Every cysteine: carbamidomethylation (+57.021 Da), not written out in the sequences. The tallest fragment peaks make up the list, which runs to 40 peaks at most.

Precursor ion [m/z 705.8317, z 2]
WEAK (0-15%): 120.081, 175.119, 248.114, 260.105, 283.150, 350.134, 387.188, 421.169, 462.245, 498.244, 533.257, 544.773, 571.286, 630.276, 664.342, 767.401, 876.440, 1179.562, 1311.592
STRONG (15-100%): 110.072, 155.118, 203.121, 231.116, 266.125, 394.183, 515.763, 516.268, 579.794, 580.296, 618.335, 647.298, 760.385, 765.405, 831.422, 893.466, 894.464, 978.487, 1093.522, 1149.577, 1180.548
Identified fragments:
- y4, 533.257
- y5 +N, 647.298
- y6 +I, 760.385
- y7 +A, 831.422
- y8 +F, 978.487
- y9 +D, 1093.522
- y10 +S, 1180.548
- y11 +M, 1311.592
- b2 +VM, 231.116
- y3-H2O, 387.188
- y5-NH3, 630.276
- a2, 203.121
- SDF internal, 350.134
- immonium F, 120.081
Putative peptide: VMSDFAINQEQ[Deamidated]K
Match probability: 0.80
Not ruled out: VMSDFAINQ[Deamidated]EQK (confidence 0.20)
The fragments leave the site open.
From protein: Small ribosomal subunit protein mS39 (PTCD3, Q96EY7)
Location: 649-660
Species: Homo sapiens

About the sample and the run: Sample from Homo sapiens. Digestion protease: trypsin. Acquired with HCD fragmentation.